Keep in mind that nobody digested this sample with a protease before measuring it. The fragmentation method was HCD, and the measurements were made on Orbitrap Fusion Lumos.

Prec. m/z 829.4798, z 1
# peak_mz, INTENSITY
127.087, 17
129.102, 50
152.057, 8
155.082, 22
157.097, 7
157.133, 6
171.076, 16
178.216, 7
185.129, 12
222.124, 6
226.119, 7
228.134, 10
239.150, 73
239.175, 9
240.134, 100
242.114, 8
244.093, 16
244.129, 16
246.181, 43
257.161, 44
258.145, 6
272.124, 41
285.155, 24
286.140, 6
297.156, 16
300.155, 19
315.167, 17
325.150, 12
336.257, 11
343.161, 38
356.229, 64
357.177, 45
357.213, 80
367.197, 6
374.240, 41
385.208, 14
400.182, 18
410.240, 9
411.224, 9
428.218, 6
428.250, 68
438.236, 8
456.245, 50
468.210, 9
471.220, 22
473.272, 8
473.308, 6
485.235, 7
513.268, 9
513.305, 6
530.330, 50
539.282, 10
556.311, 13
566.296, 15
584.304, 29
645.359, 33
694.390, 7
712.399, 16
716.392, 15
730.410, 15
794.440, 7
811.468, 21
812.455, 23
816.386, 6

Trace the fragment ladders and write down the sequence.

The 1+ precursor at m/z 829.4798 corresponds to a neutral mass of 828.473 Da.

y ladder, starting at 19.018 for water plus a proton, read from the C-terminus:
y2 246.181: +227.163 = tentatively K + V, order unknown
y3 374.240: +128.059 = Q
y4 473.308: +99.068 = V
y5 530.330: +57.022 = G
y6 645.359: +115.029 = D
y7 716.392: +71.033 = A
From the final y ion to the full peptide (MH+): 113.09 = L/I

b ladder (N-terminus first), start = proton (1.007):
b2 185.129: +184.122 = tentatively A + L/I, order unknown
b3 300.155: +115.026 = D
b4 357.177: +57.022 = G
b5 456.245: +99.068 = V
b6 584.304: +128.059 = Q
b7 712.399: +128.095 = K
Going from the last b ion to the whole peptide (MH+ minus water): 99.07 = V

Sequence matched: LADGVQKV (theoretical mass 828.471 Da). These steps cannot tell L from I.

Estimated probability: 99%
Peak assignments: [(157.133, "a_2"), (185.129, "b_2"), (244.093, "internal-ADG"), (246.181, "y_2"), (272.124, "internal-DGV"), (285.155, "internal-GVQ"), (300.155, "b_3"), (343.161, "internal-ADGV"), (356.229, "y_3-H2O"), (357.177, "b_4"), (374.240, "y_3"), (400.182, "internal-DGVQ"), (428.250, "a_5"), (438.236, "b_5-H2O"), (456.245, "b_5"), (473.308, "y_4"), (513.305, "y_5-NH3"), (530.330, "y_5"), (556.311, "a_6"), (566.296, "b_6-H2O"), (584.304, "b_6"), (645.359, "y_6"), (694.390, "b_7-H2O"), (712.399, "b_7"), (716.392, "y_7"), (811.468, "precursor-H2O"), (812.455, "precursor-NH3")]